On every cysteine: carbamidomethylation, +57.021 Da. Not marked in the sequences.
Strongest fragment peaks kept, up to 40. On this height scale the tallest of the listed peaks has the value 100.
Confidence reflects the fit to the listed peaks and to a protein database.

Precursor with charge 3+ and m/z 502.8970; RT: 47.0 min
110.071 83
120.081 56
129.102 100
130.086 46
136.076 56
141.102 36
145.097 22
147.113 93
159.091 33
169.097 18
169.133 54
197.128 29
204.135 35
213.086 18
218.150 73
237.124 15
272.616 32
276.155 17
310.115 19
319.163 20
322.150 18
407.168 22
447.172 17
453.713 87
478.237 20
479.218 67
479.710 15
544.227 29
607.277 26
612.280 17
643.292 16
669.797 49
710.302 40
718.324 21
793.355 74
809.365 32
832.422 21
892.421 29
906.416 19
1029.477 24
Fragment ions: 129.102 y1-H2O | 147.113 y1 | 110.071 imm H | 793.355 y6 | 218.150 y2 | 479.218 y12+++ | 669.797 y11++ | 130.086 y1-NH3 | 141.102 a2 | 159.091 imm W | 544.227 int. PDGHH | 892.421 y7 | 607.277 y5 | 1029.477 y8 | 407.168 int. PDGH | 718.324 y12++ | 478.237 y4 | 310.115 int. DGH | 213.086 int. PD | 169.097 b2 | 447.172 int. WEM | 612.280 y10++ | 643.292 int. PDGHHV
Hits:
- APDGHHVWEMEAK: high
Elemental formula: C66H95N19O20S
Precursor mass error: -2.0 ppm
Intensity explained: 62%
Bond coverage: 10 of 12
Protein: Nuclear factor of activated T-cells, cytoplasmic 1 (NFATC1, O95644)
Position in protein: 633-645
Precursor neutral mass: 1505.669 Da

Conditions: The sample was prepared from Homo sapiens. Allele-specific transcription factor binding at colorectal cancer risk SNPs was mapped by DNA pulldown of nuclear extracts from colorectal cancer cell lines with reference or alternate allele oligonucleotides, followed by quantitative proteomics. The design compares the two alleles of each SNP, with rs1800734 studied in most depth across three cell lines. Experimental condition: strain: LoVo. enzyme=trypsin. The fragments were produced by HCD.